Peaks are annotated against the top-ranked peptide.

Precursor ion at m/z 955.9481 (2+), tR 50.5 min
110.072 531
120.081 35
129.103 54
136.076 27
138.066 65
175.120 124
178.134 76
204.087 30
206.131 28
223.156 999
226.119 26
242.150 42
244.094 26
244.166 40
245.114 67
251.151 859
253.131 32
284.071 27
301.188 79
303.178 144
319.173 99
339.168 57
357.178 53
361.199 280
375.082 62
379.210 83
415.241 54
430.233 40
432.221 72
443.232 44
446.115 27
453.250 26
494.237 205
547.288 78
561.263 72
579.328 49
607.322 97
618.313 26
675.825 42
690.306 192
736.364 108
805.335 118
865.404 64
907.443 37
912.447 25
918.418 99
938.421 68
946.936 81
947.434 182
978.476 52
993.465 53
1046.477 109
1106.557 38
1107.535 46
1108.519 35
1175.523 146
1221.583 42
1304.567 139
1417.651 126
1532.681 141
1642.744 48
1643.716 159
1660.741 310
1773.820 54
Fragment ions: 110.072: imm(H) | 175.120: y1 | 223.156: a2 | 242.150: internal IQ | 244.094: internal QD | 251.151: b2 | 303.178: y3 | 357.178: internal IQD | 361.199: b3-H2O | 379.210: b3 | 432.221: y4 | 494.237: b4 | 561.263: y5 | 579.328: a5 | 607.322: b5 | 690.306: y6 | 736.364: b6 | 805.335: y7 | 865.404: b7 | 918.418: y8 | 946.936: prec-H2O++ | 947.434: prec-NH3++ | 993.465: b8 | 1046.477: y9 | 1106.557: b9 | 1175.523: y10 | 1221.583: b10 | 1304.567: y11 | 1417.651: y12 | 1532.681: y13 | 1643.716: y14-NH3 | 1660.741: y14 | 1773.820: y15
Proposed peptide: HIQDLEEQLDEEEGAR
Estimated confidence: 99%
Modified residues: none; Elemental formula: C78H123N23O33; Theoretical neutral mass: 1909.8654 Da; Bond coverage: 14 of 15; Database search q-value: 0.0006; Taxon: Homo sapiens; Measured neutral mass: 1909.882 Da; Order taken from the database: G14-A15

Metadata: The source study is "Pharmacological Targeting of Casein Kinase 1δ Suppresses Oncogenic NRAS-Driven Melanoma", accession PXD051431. The specimen is from Homo sapiens. Conditions of this sample: strain: SK-MEL-103; material: cells; treatment: bait: FLAG-S-NRAS Q61R; extract: tandem affinity purification (anti-FLAG then S-protein). Digestion of the proteins employed trypsin. The fragmentation method was HCD, and the measurements were made on Q Exactive.